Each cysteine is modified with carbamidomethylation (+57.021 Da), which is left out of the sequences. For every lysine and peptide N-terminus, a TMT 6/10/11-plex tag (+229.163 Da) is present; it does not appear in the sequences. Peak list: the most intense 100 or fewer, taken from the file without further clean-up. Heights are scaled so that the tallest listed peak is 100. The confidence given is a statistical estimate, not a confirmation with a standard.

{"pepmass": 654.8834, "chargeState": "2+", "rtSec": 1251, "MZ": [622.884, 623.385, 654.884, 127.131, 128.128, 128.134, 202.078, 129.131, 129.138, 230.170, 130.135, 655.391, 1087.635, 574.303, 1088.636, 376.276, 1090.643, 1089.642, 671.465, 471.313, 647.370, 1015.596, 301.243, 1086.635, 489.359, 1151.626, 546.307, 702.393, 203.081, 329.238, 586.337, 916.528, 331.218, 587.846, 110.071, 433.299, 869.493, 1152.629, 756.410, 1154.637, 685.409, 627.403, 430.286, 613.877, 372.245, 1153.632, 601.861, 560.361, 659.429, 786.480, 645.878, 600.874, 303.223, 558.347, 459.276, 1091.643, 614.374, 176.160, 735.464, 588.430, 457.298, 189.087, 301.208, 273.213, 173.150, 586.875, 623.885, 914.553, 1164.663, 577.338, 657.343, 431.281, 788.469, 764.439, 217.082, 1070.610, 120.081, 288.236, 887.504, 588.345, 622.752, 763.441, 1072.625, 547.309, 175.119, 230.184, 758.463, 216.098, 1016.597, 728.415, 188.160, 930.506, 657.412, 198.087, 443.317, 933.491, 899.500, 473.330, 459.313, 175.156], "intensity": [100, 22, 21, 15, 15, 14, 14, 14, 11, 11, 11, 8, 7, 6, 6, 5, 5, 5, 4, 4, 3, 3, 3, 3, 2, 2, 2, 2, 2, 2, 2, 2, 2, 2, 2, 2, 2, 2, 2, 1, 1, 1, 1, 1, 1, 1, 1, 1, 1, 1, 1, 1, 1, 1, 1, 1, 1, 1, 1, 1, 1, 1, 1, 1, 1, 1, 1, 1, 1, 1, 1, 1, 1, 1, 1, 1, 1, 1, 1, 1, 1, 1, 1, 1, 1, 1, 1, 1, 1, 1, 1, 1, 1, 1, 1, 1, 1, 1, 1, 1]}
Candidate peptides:
- TQDM(ox)VLK: fairly high, 90%
Mods: oxidation on M4
Formula: C51[13C]8H103N11[15N]2O17S
Mass error: -0.2 ppm
Matched intensity: 71%
Measured neutral mass: 1307.752 Da
Residues the ladder does not order: none
Fragment matches: 127.131 = tag reporter, 128.128 = tag reporter, 128.134 = tag reporter, 129.131 = tag reporter, 129.138 = tag reporter, 130.135 = tag reporter, 230.170 = cleaved tag, 303.223 = a1, 331.218 = b1, 376.276 = y1, 431.281 = a2, 459.276 = b2, 489.359 = y2, 546.307 = a3, 547.309 = a3 13C, 574.303 = b3, 588.430 = y3, 622.884 = parent-CH4SO^2, 623.385 = parent-CH4SO^2 13C, 623.885 = parent-CH4SO^2 13C2, 645.878 = parent-H2O^2, 654.884 = parent^2, 655.391 = parent^2 13C, 657.343 = b4-CH4SO, 671.465 = y4-CH4SO, 735.464 = y4, 756.410 = b5-CH4SO, 869.493 = b6-CH4SO, 914.553 = y6-CH4SO, 933.491 = b6

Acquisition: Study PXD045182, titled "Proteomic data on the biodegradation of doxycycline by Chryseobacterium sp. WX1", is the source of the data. This sample is of Chryseobacterium sp. P567 origin. Experimental condition: strain: WX1; material: cells; time: 24 h; medium: doxycycline degradation medium. Proteins were cut into peptides with trypsin. For these measurements the instrument was Orbitrap Exploris 480 and fragmentation was done by HCD.